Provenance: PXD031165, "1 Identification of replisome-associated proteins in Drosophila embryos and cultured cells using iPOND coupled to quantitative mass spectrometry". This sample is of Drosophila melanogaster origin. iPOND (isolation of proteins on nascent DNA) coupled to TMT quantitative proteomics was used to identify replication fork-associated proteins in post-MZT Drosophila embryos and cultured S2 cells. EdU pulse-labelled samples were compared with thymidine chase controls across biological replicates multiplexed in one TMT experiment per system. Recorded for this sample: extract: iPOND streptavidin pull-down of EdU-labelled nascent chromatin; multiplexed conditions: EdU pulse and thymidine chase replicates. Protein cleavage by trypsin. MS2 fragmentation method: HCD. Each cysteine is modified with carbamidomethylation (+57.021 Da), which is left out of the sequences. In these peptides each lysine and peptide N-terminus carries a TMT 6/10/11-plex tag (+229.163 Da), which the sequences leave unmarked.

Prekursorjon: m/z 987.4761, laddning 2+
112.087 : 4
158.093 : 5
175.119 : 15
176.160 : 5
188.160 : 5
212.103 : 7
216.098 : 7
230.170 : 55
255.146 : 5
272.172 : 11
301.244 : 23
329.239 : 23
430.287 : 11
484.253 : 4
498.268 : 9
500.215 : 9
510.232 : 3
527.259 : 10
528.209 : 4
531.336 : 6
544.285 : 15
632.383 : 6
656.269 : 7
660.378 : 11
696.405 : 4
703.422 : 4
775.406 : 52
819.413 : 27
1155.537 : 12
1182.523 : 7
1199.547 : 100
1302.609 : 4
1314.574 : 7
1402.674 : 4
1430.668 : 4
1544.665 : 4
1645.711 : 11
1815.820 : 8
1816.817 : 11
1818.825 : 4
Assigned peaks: 112.087: imm. R-NH3 | 158.093: y1-NH3 | 175.119: y1 | 212.103: internal PN | 216.098: internal NT | 230.170: cleaved tag | 301.244: a1 | 329.239: b1 | 430.287: b2 | 527.259: y5-NH3 | 528.209: internal PAN(-nh3)DF | 531.336: b3 | 544.285: y5 | 632.383: a4 | 656.269: internal PAN(-nh3)DFQ | 660.378: b4 | 775.406: b5 | 819.413: y7 | 1155.537: b9 | 1182.523: y11-NH3 | 1199.547: y11 | 1302.609: b10 | 1314.574: y12 | 1402.674: a11 | 1430.668: b11 | 1544.665: y14 | 1645.711: y15
Likeliest peptide: VTTEDPAN(-nh3)DFQPNTGR
Match confidence: 0.70